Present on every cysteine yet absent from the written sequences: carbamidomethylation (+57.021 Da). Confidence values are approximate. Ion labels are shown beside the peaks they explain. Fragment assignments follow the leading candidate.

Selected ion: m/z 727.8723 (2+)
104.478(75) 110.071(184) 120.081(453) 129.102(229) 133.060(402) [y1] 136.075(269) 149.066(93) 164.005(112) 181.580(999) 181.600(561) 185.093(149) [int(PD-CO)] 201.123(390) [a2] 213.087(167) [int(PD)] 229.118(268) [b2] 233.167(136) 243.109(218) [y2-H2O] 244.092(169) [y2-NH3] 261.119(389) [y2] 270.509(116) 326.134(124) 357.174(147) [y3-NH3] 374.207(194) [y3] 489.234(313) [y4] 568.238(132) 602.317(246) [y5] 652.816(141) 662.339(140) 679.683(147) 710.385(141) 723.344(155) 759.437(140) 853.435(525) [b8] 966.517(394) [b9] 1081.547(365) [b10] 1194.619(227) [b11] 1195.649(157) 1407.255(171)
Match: DLPPDTTLLDLQN, near certain, 99%
Modifications: none; Calculated mass: 1453.7300 Da; Precursor error: +0.0 ppm; Explained intensity: 49%; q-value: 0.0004; Protein match: Decorin (DCN, P07585); Protein positions: 78-90; Observed mass: 1453.730 Da; Specificity: one end was not made by the enzyme

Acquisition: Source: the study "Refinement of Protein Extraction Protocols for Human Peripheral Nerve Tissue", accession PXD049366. The biological source of the sample is Homo sapiens. Methods study comparing protein extraction protocols for fresh-frozen human sural nerve tissue: 8 M urea versus RIPA buffer, homogenised by Bioruptor sonication or Bullet Blender, plus a combined RIPA-then-urea Bullet Blender protocol. The combined protocol was also applied to different tissue amounts (0.6 to 10 mg) from the same nerve to find the minimum input giving consistent protein identification. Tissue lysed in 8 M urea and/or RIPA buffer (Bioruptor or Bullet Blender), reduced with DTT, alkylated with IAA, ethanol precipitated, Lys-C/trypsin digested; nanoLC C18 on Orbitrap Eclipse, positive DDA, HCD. Conditions of this sample: material: sural nerve tissue, fresh frozen; extract: RIPA buffer, Bullet Blender. For digestion, trypsin was used. Instrument and fragmentation method: Orbitrap Eclipse, HCD.